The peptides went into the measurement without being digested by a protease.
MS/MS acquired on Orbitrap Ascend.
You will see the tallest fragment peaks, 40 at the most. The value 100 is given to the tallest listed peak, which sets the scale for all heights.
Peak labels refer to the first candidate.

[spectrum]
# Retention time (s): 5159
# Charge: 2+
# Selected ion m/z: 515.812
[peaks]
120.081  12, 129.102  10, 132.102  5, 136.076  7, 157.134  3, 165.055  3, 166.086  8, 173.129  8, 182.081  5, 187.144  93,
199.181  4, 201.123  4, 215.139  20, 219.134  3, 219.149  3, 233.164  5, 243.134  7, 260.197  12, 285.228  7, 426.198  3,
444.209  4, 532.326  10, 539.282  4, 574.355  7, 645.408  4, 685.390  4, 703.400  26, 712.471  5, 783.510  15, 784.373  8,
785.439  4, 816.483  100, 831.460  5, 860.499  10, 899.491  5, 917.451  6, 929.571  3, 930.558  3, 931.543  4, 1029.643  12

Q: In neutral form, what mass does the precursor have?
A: The value is 1029.609 Da, the product of (m/z − 1.00728) and 2.

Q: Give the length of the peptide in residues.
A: Its length is 9 residues.

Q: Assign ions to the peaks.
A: 132.10 is y1, 173.13 is int(SI-CO), 187.14 is a2, 201.12 is int(SI), 215.14 is b2, 243.13 is int(LE), 260.20 is y2, 444.21 is int(LENS), 574.36 is y5, 685.39 is y6-H2O, 703.40 is y6, 816.48 is y7, 929.57 is y8

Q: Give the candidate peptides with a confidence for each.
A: TLLENSIKL
Confidence: 0.99
Other candidates: -
Likely co-fragmented peptide: VASQLPRIF [z=2] - 166.09 is y1, 532.33 is y4, 645.41 is y5, 860.50 is y7, 931.54 is y8